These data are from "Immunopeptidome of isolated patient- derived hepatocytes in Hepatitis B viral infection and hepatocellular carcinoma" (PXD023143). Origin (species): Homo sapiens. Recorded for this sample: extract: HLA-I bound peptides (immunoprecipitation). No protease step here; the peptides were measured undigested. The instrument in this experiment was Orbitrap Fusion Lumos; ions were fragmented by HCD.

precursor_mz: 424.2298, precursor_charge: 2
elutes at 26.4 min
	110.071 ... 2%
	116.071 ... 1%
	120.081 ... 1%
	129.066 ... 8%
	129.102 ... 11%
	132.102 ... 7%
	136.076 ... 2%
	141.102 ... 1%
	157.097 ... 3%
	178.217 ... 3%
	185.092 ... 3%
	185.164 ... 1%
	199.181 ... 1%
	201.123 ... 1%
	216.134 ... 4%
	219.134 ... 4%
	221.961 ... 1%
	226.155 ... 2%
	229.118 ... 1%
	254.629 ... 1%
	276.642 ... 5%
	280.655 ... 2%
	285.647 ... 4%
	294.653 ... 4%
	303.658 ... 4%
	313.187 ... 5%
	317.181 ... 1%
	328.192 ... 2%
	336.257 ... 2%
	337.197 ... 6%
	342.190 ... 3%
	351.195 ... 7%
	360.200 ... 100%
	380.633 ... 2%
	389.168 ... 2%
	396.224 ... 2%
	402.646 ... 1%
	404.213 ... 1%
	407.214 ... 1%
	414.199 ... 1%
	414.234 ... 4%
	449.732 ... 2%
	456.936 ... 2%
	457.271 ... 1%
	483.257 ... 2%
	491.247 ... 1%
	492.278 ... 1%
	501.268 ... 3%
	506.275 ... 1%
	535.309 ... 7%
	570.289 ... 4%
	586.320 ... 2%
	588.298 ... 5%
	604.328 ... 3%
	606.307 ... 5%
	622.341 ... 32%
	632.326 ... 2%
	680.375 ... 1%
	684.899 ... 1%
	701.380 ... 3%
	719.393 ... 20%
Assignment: GAPSKTSSL (near certain)
Chemical formula: C35H62N10O14 | Theoretical neutral mass: 846.4447 Da | Mass error: +0.4 ppm | Matched intensity: 70% | Backbone bonds with an ion: 6 of 8 | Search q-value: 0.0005
Ions assigned:
129.07,b2
132.10,y1
157.10,int PS-CO
185.09,int PS
201.12,y2-H2O
216.13,int SK
219.13,y2
313.19,int PSK
317.18,int SKT
351.20,y7-H2O^2
360.20,y7^2
404.21,int SKTS
407.21,y4
414.23,int PSKT
501.27,int PSKTS
535.31,y5
588.30,int PSKTSS
604.33,y6-H2O
622.34,y6
701.38,y7-H2O
719.39,y7